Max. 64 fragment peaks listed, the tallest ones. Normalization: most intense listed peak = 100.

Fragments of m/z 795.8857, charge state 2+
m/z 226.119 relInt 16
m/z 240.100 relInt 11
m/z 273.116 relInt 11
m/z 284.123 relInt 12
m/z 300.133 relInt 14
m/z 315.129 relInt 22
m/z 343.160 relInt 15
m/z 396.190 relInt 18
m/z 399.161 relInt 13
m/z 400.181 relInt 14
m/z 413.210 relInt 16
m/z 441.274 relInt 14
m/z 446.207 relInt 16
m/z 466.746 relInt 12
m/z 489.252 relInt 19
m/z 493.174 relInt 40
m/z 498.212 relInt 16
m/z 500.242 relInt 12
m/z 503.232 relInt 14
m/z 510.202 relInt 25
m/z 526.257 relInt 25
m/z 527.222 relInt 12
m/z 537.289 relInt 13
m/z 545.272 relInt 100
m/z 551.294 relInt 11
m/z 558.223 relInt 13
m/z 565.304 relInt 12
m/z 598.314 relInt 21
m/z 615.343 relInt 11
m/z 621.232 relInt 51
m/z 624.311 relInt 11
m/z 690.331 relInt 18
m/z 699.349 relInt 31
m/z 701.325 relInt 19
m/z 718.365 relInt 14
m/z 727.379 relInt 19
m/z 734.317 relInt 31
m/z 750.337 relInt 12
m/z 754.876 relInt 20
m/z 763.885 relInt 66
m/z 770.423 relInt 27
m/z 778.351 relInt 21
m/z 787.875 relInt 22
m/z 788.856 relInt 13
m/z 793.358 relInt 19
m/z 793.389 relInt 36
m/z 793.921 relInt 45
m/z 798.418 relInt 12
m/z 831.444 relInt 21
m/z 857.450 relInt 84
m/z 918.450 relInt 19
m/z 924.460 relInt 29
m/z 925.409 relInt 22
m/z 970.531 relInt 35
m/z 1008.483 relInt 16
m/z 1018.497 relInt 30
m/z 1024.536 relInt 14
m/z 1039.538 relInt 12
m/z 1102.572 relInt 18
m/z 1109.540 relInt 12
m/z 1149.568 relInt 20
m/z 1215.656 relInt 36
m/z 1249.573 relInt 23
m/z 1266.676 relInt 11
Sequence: [Gln->pyro-Glu]-QSFM[Oxidation]QLSPKPWDK (confidence 0.90)
PTMs: cyclisation to pyroglutamate on the N-terminus and oxidation on M4
Monoisotopic mass: 1589.7548 Da
Matched intensity: 33%
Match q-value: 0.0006
Residues the ladder does not order: Q1-M4, P8-K9, P10-K13
Annotated peaks:
ion	m/z
y4	545.272
y6	770.423
y7	857.450
y8	970.531
b4	493.174
b5	621.232
b6	734.317
precursor-CH4SO++	763.885
int. SFM[Oxidation]Q	510.202
int. PKPWD	624.311

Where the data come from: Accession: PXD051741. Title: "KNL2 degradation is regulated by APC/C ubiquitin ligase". Biological source: Arabidopsis thaliana. Recorded for this sample: extract: IgG bead affinity purification, in-gel tryptic digest. enzyme=trypsin. Data were collected on maXis.